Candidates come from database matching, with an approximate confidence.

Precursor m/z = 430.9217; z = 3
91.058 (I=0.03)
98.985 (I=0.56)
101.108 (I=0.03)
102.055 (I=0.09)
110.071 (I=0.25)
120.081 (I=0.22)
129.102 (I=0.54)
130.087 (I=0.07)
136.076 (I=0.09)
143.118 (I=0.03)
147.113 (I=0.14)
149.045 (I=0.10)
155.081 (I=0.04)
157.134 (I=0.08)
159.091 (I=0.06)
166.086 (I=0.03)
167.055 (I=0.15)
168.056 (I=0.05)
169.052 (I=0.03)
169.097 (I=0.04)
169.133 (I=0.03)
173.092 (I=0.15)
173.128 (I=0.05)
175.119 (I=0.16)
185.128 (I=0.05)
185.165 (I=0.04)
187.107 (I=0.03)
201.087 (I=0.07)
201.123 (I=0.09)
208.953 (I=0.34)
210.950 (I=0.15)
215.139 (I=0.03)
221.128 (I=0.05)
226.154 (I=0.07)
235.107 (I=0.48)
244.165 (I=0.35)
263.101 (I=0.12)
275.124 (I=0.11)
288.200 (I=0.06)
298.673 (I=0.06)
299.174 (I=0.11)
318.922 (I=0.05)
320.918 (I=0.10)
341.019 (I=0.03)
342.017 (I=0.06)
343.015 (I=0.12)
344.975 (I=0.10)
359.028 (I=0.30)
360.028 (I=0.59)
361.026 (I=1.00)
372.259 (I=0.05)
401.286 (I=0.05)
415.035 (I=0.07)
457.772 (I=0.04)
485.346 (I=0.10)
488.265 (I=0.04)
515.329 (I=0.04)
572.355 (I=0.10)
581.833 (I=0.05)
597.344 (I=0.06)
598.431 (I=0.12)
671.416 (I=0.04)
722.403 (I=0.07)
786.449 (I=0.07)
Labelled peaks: 175.119 [y1], 288.200 [y2], 401.286 [y3], 515.329 [y4], 572.355 [y5], 671.416 [y6], 786.449 [y7], 457.772 [y8++], 581.833 [y10++], 101.108 [a1], 120.081 [immonium F]
Peptide call: KTFKDVGNLLR (highly likely, 90%)
Modified residues: none
Monoisotopic mass: 1289.7456 Da
Precursor error: -1.8 ppm
Share of listed intensity explained: 10%
Backbone bonds with an ion: 9 of 10
From protein: Structural maintenance of chromosomes protein 4 (SMC4, Q9NTJ3)
Organism: Homo sapiens

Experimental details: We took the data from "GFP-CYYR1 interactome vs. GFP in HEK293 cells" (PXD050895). The sample material stems from Homo sapiens. Proteins were digested with trypsin. MS instrument: Q Exactive HF-X | fragmentation: HCD.